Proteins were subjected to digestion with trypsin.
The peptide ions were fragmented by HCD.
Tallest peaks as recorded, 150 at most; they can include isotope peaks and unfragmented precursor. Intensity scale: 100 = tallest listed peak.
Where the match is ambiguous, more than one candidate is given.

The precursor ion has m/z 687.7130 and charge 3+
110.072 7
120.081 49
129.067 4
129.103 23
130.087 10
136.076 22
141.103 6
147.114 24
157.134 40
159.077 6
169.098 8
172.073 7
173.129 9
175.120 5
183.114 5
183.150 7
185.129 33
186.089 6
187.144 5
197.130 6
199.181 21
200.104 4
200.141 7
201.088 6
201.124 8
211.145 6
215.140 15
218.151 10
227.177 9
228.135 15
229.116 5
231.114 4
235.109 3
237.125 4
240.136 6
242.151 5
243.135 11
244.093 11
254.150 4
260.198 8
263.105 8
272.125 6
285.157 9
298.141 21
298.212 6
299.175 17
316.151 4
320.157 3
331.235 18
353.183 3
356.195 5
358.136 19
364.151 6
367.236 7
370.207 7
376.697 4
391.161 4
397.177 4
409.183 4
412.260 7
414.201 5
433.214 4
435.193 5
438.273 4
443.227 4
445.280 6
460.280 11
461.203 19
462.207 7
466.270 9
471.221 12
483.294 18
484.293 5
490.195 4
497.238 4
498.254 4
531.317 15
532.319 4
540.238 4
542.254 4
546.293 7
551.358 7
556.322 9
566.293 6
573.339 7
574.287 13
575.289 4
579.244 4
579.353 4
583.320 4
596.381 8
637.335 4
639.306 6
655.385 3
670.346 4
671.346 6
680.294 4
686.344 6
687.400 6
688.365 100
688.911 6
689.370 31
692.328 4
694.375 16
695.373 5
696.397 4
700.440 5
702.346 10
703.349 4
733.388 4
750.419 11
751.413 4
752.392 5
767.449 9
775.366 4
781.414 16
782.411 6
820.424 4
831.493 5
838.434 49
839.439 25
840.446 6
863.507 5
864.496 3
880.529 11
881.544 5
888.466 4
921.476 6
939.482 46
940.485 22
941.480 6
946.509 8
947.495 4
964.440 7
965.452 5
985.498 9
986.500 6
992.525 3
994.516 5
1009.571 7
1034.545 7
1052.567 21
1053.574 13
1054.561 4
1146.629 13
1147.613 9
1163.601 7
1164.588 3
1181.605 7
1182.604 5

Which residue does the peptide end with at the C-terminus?
The residue is lysine (K).

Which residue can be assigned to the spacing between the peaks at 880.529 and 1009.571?
The difference is 129.042, which corresponds to glutamate (E), residue mass 129.043.

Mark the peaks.
y8 838.434; y9 939.482; a2 157.134; b2 185.129; y8 isotope 839.439; y1 147.114; y1-H2O 129.103; immonium Y 136.076; y9 isotope 940.485; int. LL-CO 199.181; y10 1052.567; b5 483.294; y3 331.235; int. LNA 299.175; y6 694.375; y7 781.414; int. LT 215.140; int. LN 228.135; y5 531.317; y10 isotope 1053.574; b9 880.529; y4 460.280; b8-NH3 750.419; int. LE 243.135; y1-NH3 130.087; b8 767.449; b5-NH3 466.270; int. IGN 285.157; int. LL 227.177; y2 260.198; b6 596.381; int. GN 172.073; y11 1181.605; b10 1009.571; b4 412.260; y11-H2O 1163.601; int. LN-CO 200.141; y9 2nd isotope 941.480; int. AEA 272.125; int. NA 186.089; int. TG 159.077; y8 2nd isotope 840.446; int. AE 201.088; int. LT-H2O 197.130; y7 isotope 782.411; b3 298.212; y9-H2O 921.476; int. YAE 364.151; y6 isotope 695.373; b9-NH3 863.507; y11 isotope 1182.604; int. LT-CO 187.144; int. AIG 242.151; int. GNLE 414.201; b5 isotope 484.293; int. YAEA 435.193; int. NAIG 356.195; b6-NH3 579.353; y5 isotope 532.319; y14++ 733.388; y8-H2O 820.424; y11-NH3 1164.588; int. YA 235.109

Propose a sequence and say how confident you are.
ALLNAIGNLELTGSYAEALK [99%]
Another precursor seems to contribute: RDHMVLLEFVTAAGITHGMDELYK (4+, m/z 687.35): b4 540.238; b5 639.306; b6 752.392; b8 994.516